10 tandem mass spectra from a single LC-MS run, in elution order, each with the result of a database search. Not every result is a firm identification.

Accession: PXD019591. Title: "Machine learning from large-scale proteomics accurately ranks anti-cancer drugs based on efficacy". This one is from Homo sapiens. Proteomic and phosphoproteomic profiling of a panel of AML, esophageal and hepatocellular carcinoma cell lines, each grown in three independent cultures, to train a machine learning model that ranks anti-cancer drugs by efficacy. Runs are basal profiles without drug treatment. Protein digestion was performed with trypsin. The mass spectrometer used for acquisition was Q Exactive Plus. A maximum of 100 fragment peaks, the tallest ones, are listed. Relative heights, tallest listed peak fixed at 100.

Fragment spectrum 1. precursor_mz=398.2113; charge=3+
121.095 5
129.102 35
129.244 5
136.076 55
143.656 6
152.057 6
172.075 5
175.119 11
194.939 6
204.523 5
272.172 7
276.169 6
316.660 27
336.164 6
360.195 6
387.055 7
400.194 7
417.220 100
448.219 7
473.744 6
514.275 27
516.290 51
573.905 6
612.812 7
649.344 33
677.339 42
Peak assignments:
mz,ion
175.119,y1
360.195,y3
516.290,y4
677.339,b6
417.220,b7++
Peptide call: S(ph)IVPISRGQR
Certainty: 0.60

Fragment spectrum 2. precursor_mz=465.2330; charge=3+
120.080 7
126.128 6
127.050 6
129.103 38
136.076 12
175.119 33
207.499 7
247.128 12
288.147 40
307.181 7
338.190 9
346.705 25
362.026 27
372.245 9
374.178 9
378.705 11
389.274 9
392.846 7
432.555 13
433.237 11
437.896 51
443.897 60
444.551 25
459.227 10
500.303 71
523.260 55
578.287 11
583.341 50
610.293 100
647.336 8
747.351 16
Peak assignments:
mz,ion
175.119,y1
647.336,y6
747.351,b6
459.227,precursor-H2O+++
Peptide call: S(ph)PQQLLLQGSSR
Certainty: 0.40

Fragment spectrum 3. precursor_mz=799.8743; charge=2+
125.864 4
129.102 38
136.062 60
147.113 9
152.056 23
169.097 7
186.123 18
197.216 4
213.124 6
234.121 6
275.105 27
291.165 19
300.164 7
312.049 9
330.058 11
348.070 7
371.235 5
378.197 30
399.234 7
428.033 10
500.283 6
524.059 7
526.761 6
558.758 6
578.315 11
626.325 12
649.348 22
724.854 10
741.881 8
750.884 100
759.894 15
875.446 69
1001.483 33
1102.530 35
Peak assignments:
mz,ion
147.113,y1
291.165,y3
378.197,y4
578.315,y6
649.348,y7
875.446,y9
186.123,b2
300.164,b4
399.234,b5
500.283,b6
129.102,y1-H2O
1001.483,y11-H3PO4
1102.530,y12-H3PO4
169.097,b2-NH3
626.325,b8-H3PO4
750.884,precursor-H3PO4++
Peptide call: GKGGVTGS(ph)PEASISGSK
Certainty: 0.99

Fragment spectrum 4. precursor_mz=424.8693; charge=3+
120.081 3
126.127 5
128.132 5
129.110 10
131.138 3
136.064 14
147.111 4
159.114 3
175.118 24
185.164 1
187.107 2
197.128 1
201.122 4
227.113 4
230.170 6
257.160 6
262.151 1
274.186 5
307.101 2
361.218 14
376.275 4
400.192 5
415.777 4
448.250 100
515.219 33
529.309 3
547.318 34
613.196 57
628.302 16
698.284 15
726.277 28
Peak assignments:
mz,ion
175.118,y1
274.186,y2
361.218,y3
448.250,y4
547.318,y5
613.196,b5
307.101,b5++
726.277,b6
257.160,y2-NH3
529.309,y5-H2O
227.113,b2-NH3
400.192,b4-H3PO4
515.219,b5-H3PO4
628.302,b6-H3PO4
698.284,a6
159.114,int(VS-CO)
187.107,int(VS)
Peptide call: SRS(ph)SDIVSSVR
Certainty: 0.55
Lower-ranked matches: SRSS(ph)DIVSSVR, 0.30; S(ph)RSSDIVSSVR, 0.10
The site of the modification is ambiguous.

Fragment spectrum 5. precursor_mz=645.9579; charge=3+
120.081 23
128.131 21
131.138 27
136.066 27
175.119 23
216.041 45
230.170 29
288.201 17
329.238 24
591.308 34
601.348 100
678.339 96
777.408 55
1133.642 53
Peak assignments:
mz,ion
175.119,y1
288.201,y2
591.308,y5
678.339,y6
777.408,y7
120.081,immonium F
Peptide call: S(ph)QERPGNFYVSSESIR
Certainty: 0.70
Lower-ranked matches: SQERPGNFY(ph)VSSESIR, 0.15
The site of the modification is ambiguous.

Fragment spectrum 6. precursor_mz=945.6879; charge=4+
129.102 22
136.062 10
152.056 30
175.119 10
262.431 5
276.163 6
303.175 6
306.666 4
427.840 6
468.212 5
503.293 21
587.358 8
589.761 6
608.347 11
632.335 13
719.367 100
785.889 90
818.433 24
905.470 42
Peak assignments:
mz,ion
175.119,y1
303.175,y2
503.293,y4
632.335,y5
719.367,y6
818.433,y7
905.470,y8
Peptide call: KT(ph)QQLHPVLQKPSVFGNDSDDDDETSVSESLQR
Certainty: 0.20
Lower-ranked matches: KTQQLHPVLQKPS(ph)VFGNDSDDDDETSVSESLQR, 0.15; KTQQLHPVLQKPSVFGNDS(ph)DDDDETSVSESLQR, 0.15
The site of the modification is ambiguous.

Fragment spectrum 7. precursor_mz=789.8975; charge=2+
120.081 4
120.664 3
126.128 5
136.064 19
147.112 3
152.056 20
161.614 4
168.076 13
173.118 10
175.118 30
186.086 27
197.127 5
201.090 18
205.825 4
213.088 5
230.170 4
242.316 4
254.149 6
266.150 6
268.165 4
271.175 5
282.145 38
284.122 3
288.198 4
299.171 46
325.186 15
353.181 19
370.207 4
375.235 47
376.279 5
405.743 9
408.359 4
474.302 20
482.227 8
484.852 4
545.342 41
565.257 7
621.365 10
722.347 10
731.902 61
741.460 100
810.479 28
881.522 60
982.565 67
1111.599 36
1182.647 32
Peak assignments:
mz,ion
175.118,y1
288.198,y2
375.235,y3
474.302,y4
545.342,y5
741.460,y7
186.086,b2
299.171,b3
370.207,b4
810.479,y8-H3PO4
405.743,y8-H3PO4++
881.522,y9-H3PO4
982.565,y10-H3PO4
1111.599,y11-H3PO4
1182.647,y12-H3PO4
168.076,b2-H2O
282.145,b3-NH3
353.181,b4-NH3
482.227,b5-NH3
271.175,a3
197.127,int(PV)
268.165,int(PVA)
Peptide call: QGLAETAS(ph)PVAVSLR
Certainty: 0.99

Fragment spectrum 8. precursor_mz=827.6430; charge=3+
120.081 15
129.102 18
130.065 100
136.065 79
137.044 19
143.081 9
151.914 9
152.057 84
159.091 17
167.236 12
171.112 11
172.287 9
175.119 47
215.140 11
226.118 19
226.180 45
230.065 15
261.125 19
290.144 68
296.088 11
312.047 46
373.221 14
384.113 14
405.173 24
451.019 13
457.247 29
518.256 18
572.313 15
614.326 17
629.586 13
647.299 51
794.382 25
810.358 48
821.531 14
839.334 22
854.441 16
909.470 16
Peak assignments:
mz,ion
175.119,y1
290.144,y2
405.173,y3
518.256,y4
647.299,y5
810.358,y6
226.118,b2-NH3
120.081,immonium F
159.091,immonium W
Peptide call: KNTFTAWS(ph)DEES(ph)DYEIDDR
Certainty: 0.40
Lower-ranked matches: KNTFT(ph)AWSDEES(ph)DYEIDDR, 0.20; KNT(ph)FTAWSDEES(ph)DYEIDDR, 0.15; KNTFT(ph)AWS(ph)DEESDYEIDDR, 0.05
The site of the modification is ambiguous.

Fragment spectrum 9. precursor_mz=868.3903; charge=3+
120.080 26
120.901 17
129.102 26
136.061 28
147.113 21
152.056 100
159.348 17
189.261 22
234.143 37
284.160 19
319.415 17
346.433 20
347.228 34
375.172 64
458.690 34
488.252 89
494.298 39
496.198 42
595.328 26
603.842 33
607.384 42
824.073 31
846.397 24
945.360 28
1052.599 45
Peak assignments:
mz,ion
147.113,y1
234.143,y2
347.228,y3
494.298,y4
607.384,y5
1052.599,y10
603.842,y12++
129.102,y1-H2O
595.328,y12-NH3++
496.198,b5-H3PO4
846.397,b9-H3PO4
284.160,int(PVS)
120.080,immonium F
Peptide call: SMAHS(ph)PGPVSQAS(ph)PGTSSAVLFLSK
Certainty: 0.55
Lower-ranked matches: S(ph)MAHSPGPVSQAS(ph)PGTSSAVLFLSK, 0.15; SMAHS(ph)PGPVS(ph)QASPGTSSAVLFLSK, 0.05
The site of the modification is ambiguous.

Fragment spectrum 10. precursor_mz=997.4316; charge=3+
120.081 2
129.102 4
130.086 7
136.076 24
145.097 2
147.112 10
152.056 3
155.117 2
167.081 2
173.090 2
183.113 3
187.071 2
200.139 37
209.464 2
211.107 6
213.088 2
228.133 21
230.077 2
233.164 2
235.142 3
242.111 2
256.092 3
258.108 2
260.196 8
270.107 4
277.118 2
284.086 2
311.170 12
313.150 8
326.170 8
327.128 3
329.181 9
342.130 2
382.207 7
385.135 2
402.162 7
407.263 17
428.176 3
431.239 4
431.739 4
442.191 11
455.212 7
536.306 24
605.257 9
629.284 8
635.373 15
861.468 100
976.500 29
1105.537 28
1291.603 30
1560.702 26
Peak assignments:
mz,ion
147.112,y1
260.196,y2
407.263,y3
536.306,y4
635.373,y5
861.468,y7
431.239,y7++
976.500,y8
1105.537,y9
1291.603,y11
228.133,b2
329.181,b3
629.284,b6
129.102,y1-H2O
130.086,y1-NH3
1560.702,y14-H3PO4
211.107,b2-NH3
311.170,b3-H2O
382.207,b4-H2O
200.139,a2
145.097,int(TA-CO)
173.090,int(TA)
187.071,int(EG)
213.088,int(DP)
230.077,int(ND)
258.108,int(QE)
277.118,int(EF)
313.150,int(PSQ)
326.170,int(PEV)
327.128,int(NDP)
342.130,int(EDP)
402.162,int(TAND)
428.176,int(DPSQ)
442.191,int(PSQE)
455.212,int(PEVE)
605.257,int(PSQEY)
120.081,immonium F
136.076,immonium Y
431.739,y7++ M+1
Peptide call: NLTANDPSQEYVAS(ph)EGEEDPEVEFLK
Certainty: 0.75
Lower-ranked matches: NLTANDPS(ph)QEYVASEGEEDPEVEFLK, 0.15; NLTANDPSQEY(ph)VASEGEEDPEVEFLK, 0.05
The site of the modification is ambiguous.